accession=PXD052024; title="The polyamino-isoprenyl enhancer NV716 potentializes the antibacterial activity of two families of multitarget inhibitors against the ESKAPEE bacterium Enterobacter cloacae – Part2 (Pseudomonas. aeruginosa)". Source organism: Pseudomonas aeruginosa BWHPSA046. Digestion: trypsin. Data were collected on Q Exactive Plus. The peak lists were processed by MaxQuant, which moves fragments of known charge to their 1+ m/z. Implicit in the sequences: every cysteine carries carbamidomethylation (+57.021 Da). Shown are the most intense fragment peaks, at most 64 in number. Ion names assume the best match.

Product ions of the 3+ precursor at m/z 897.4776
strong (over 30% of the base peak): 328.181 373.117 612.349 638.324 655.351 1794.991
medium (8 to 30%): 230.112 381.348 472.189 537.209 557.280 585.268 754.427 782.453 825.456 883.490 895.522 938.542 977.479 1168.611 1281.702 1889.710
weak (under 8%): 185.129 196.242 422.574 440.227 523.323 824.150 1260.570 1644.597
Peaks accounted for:
- 185.129: b2
- 328.181: y5²⁺
- 373.117: PCD internal
- 472.189: PCDV internal
- 523.323: b6-H2O
- 585.268: PCDVL internal
- 638.324: y5-NH3
- 655.351: y5
- 754.427: y6
- 825.456: y7
- 883.490: b10
- 938.542: y8
- 1168.611: b13
- 1281.702: b14
Assignment: ALIGSVAEAALGDLPCDVLAVPPK(+43.01)RD - 40%
Observed mass: 2689.411 Da